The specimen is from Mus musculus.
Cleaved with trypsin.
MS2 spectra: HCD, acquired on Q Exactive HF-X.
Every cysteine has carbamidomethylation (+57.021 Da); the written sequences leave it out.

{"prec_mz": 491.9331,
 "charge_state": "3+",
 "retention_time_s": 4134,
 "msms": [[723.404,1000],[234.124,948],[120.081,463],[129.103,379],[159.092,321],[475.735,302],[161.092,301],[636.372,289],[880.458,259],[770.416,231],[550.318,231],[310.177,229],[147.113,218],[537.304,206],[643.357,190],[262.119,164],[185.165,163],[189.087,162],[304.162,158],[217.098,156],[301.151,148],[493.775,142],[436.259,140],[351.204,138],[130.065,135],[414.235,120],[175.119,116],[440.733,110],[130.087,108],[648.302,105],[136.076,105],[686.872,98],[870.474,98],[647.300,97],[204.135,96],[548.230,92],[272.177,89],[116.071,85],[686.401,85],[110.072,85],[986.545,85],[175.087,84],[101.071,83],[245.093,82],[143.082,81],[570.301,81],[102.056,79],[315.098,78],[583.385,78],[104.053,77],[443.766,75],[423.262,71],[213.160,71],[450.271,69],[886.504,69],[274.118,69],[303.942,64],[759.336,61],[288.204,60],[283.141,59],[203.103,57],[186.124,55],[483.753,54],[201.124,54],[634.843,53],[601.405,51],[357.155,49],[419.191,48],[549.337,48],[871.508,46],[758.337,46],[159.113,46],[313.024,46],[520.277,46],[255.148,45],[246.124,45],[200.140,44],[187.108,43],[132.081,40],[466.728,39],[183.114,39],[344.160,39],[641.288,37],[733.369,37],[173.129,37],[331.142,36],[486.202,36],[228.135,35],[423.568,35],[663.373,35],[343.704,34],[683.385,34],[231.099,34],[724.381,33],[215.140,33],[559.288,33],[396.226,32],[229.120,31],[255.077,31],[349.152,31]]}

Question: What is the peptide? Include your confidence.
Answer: TSWLDGKHVVFGK [confident]

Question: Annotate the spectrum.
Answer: 147.11 (y1); 204.14 (y2); 351.20 (y3); 450.27 (y4); 549.34 (y5); 686.40 (y6); 343.70 (y6++); 871.51 (y8); 436.26 (y8++); 986.55 (y9); 493.78 (y9++); 550.32 (y10++); 643.36 (y11++); 686.87 (y12++); 189.09 (b2); 129.10 (y1-H2O); 130.09 (y1-NH3); 186.12 (y2-H2O); 187.11 (y2-NH3); 634.84 (y11-NH3++); 357.16 (b3-H2O); 161.09 (a2); 301.15 (DGK internal); 414.24 (LDGK internal); 110.07 (immonium H); 120.08 (immonium F); 159.09 (immonium W)
Likely co-fragmented peptide: NFSVNLYK, 2+, precursor 492.76. Ions: 262.12 (b2); 310.18 (y2); 349.15 (b3); 423.26 (y3); 537.30 (y4); 636.37 (y5); 723.40 (y6); 870.47 (y7)